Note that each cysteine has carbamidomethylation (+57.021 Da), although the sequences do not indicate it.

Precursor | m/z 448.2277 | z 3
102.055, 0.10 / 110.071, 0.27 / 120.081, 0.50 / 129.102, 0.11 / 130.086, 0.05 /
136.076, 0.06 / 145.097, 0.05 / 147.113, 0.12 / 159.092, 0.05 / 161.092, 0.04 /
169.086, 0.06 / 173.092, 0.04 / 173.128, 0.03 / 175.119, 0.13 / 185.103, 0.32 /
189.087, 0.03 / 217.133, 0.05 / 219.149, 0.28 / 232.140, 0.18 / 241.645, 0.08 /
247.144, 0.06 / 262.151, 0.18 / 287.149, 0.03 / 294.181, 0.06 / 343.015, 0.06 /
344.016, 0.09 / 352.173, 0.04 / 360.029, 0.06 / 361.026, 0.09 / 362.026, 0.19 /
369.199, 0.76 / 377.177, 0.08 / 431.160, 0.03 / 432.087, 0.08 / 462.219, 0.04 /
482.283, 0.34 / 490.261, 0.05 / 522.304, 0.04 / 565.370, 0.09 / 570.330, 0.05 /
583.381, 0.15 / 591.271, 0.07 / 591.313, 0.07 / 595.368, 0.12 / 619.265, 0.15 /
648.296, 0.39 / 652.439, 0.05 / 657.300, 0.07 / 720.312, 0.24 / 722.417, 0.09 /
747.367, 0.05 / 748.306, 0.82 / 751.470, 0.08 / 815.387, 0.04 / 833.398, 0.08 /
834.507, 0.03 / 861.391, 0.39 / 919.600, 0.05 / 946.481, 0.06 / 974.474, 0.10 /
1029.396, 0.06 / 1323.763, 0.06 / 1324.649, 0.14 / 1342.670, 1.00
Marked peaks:
mz,ion
175.119,y_1 +R
232.140,y_2 +G
369.199,y_3 +H
185.103,y_3 2+
482.283,y_4 +I
241.645,y_4 2+
595.368,y_5 +L
619.265,b_4
748.306,b_5 +E
861.391,b_6 +L
974.474,b_7 +I
352.173,y_3-NH3
591.271,a_4
720.312,a_5
833.398,a_6
946.481,a_7
1342.670,p
102.055,immonium E
110.071,immonium H
120.081,immonium F
Assignment: (+26)-FRECELIHGR [45%] / something else [55%]

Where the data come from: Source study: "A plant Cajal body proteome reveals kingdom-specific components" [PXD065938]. Sampled organism(s): Nicotiana benthamiana. Digestion of the proteins employed trypsin. Where isotope peaks gave a fragment's charge, it was converted to its singly charged m/z.